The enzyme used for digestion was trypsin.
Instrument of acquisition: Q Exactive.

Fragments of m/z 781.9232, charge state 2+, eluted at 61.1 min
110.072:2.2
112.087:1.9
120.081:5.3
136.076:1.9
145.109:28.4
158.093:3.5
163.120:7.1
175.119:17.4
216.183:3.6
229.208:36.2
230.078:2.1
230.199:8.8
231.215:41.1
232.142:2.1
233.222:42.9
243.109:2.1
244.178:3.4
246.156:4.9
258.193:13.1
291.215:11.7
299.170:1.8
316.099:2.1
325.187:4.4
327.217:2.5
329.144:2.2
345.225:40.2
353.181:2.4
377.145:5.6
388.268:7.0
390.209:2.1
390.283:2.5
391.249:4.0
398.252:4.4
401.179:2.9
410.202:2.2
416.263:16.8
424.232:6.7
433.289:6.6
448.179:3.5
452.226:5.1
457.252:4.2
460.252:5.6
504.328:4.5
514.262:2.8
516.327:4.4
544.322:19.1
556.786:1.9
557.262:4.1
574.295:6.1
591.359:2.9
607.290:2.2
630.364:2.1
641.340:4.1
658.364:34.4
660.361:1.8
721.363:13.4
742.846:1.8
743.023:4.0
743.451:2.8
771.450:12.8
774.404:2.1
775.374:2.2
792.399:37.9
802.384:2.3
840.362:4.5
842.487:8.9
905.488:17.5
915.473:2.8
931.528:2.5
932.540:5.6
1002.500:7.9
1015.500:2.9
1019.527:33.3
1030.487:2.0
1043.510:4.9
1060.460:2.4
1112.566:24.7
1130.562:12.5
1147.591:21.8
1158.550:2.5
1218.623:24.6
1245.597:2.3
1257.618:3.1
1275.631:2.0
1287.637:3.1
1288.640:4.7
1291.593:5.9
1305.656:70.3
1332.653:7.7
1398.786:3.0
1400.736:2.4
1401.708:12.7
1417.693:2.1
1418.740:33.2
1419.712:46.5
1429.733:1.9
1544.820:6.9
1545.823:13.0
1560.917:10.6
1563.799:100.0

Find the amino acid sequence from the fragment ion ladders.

The precursor has m/z 781.9232 and charge 2+, which gives a neutral mass of 1561.832 Da.

Series: y; read from: C-terminus; start: water plus a proton (19.018):
y1 175.119: +156.101 = R
y2 246.156: +71.037 = A
y4 460.252: +214.096 = a gap consistent with D + V
y5 574.295: +114.043 = N
y6 721.363: +147.068 = F
y7 792.399: +71.036 = A
y8 905.488: +113.089 = L/I
y9 1019.527: +114.039 = N
y10 1147.591: +128.064 = Q
y12 1305.656: +158.065 = a gap consistent with A + S, or G + T
The gap from the last y ion to the whole peptide (MH+) is 257.18, which corresponds to L/I with the terminal +144.10

b ions in order from the N-terminus, measured from a proton (1.007):
b1 258.193: +257.186 = L/I with the terminal +144.10
b2 345.225: +87.032 = S
b3 416.263: +71.038 = A
b4 544.322: +128.059 = Q
b5 658.364: +114.042 = N
b6 771.450: +113.086 = L/I
b7 842.487: +71.037 = A
b? 1218.623: +376.136 = an unresolved gap
Taking water and the last b ion from MH+ leaves 326.21 = an unresolved gap

The complement of y 460.252 lies 115.03 from b 1218.623: D
The complement of y 246.156 lies 99.07 from b 1218.623: V

Calculated mass 1561.833 Da; matched peptide [+144.1021]-LSAQNIAFNDVAR. The steps do not tell L from I, so the letters chosen there are not shown by the ladders.

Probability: 99%
Fragment ions: 112.087: imm(R-NH3) | 120.081: imm(F) | 145.109: tag ion | 158.093: y1-NH3 | 175.119: y1 | 230.078: internal-ND | 230.199: a1 | 243.109: internal-QN | 246.156: y2 | 258.193: b1 | 299.170: internal-NIA | 327.217: b2-H2O | 329.144: internal-NDV | 345.225: b2 | 377.145: internal-FND | 388.268: a3 | 398.252: b3-H2O | 401.179: internal-SAQN | 416.263: b3 | 460.252: y4 | 516.327: a4 | 544.322: b4 | 557.262: y5-NH3 | 574.295: y5 | 641.340: b5-NH3 | 658.364: b5 | 721.363: y6 | 743.451: a6 | 771.450: b6 | 775.374: y7-NH3 | 792.399: y7 | 842.487: b7 | 905.488: y8 | 1002.500: y9-NH3 | 1019.527: y9 | 1130.562: y10-NH3 | 1147.591: y10 | 1218.623: b10 | 1287.637: y12-H2O | 1288.640: y12-NH3 | 1305.656: y12